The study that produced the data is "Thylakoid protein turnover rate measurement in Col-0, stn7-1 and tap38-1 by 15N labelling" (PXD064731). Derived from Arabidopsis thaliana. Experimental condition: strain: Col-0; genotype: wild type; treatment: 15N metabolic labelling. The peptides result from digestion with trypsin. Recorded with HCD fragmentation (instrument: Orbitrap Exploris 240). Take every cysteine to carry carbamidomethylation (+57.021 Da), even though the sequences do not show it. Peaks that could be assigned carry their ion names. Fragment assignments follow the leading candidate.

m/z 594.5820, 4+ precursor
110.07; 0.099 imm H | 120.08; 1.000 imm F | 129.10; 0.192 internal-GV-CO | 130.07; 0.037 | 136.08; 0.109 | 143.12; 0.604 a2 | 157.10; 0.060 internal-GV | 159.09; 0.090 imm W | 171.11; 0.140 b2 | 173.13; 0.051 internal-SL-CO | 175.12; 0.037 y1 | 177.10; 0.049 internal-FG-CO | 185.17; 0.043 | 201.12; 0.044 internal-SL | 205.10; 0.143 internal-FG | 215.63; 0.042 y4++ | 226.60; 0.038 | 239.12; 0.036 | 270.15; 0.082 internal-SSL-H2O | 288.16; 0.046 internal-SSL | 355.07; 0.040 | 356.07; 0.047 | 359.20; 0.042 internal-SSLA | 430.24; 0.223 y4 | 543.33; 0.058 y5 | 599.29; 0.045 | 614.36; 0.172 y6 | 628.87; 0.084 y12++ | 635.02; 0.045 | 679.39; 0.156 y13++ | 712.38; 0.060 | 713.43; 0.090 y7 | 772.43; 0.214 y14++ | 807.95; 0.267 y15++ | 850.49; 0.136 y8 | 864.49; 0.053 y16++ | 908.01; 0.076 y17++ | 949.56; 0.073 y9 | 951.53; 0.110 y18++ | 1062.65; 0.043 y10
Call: GLFGVSSLAWTGHLVHVAIPASR
Estimated confidence: secure
Formula: C110H171N31O28 | Monoisotopic mass: 2374.2910 Da | Precursor mass error: +3.3 ppm | Intensity explained: 90% | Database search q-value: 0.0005 | Neutral mass: 2374.299 Da